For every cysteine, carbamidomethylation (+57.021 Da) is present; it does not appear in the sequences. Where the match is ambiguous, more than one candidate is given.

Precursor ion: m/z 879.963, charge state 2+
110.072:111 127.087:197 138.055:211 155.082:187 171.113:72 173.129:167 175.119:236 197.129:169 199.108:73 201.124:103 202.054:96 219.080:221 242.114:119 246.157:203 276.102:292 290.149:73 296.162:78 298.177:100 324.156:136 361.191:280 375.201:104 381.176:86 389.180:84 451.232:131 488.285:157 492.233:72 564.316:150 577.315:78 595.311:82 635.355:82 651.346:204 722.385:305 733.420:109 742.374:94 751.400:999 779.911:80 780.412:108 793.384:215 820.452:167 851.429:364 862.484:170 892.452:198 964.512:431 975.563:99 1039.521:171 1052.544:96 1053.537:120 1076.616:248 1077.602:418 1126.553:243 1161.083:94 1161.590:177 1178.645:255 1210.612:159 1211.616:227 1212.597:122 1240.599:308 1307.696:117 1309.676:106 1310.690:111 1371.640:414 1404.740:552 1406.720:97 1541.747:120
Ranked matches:
1. SLGPPETLLEAYIEAR: highly likely, 90%
Modified residues: none
Formula: C79H127N19O26
Backbone bonds with an ion: 14 of 15
Measured neutral mass: 1757.911 Da
Order not shown by the fragments: S1-L2
Annotation: y13^2 = 751.400; y12 = 1404.740; y8 = 964.512; y9 = 1077.602; y7 = 851.429; y6 = 722.385; y10 = 1178.645; y1 = 175.119; y5 = 651.346; y2 = 246.157; a2 = 173.129; y4 = 488.285; int(PPE) = 324.156; y11 = 1307.696; y14^2 iso1 = 780.412; y3 = 375.201; b2 = 201.124; int(GPPE) = 381.176; y14^2 = 779.911

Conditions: Organism(s): Homo sapiens. The method of fragmentation was HCD.